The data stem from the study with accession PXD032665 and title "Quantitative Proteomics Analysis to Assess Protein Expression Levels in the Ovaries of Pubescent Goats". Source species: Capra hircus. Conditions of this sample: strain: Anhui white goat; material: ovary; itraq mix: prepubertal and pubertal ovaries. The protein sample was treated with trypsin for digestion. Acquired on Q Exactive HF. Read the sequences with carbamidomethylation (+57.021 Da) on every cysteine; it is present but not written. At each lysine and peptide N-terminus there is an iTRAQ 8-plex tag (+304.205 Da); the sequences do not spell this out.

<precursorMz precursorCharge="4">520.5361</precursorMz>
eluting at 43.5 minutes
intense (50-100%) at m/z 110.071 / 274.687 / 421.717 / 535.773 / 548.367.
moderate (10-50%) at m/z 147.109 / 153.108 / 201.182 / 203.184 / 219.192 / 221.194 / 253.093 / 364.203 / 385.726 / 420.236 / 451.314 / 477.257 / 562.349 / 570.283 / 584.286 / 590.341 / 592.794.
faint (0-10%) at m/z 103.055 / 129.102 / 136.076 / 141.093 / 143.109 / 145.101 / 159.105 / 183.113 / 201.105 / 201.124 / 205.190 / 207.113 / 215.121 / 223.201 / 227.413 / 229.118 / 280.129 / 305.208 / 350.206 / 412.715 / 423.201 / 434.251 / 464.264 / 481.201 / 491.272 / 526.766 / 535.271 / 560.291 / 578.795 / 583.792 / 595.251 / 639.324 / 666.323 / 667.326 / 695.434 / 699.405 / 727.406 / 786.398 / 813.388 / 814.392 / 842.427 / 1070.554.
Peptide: N(+0.98)GIHDLDNISFPK (very high)
Calculated mass: 2078.1258 Da | Explained intensity: 71% | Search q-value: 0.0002 | Protein match: Proteasome subunit beta (PSMB2, A0A452EY04) | Protein's organism: Capra hircus | Measured neutral mass: 2078.115 Da | Stretches of unproven order: L6-D7, I9-S10
Peaks accounted for: 421.72 is b5(2+) | 274.69 is y2(2+) | 535.77 is b7(2+) | 548.37 is y2 | 110.07 is Imm-H | 451.31 is y1 | 590.34 is b3 | 592.79 is b8(2+) | 364.20 is b4(2+) | 477.26 is b2 | 562.35 is a3 | 420.24 is b1 | 253.09 is int. HD | 584.29 is b8-NH3(2+) | 727.41 is b4 | 305.21 is intact tag | 481.20 is int. HDLD | 583.79 is b8-H2O(2+) | 842.43 is b5 | 201.12 is int. IS | 526.77 is b7-H2O(2+) | 412.72 is b5-H2O(2+) | 229.12 is int. DL | 183.11 is int. IS-H2O | 699.41 is a4 | 695.43 is y3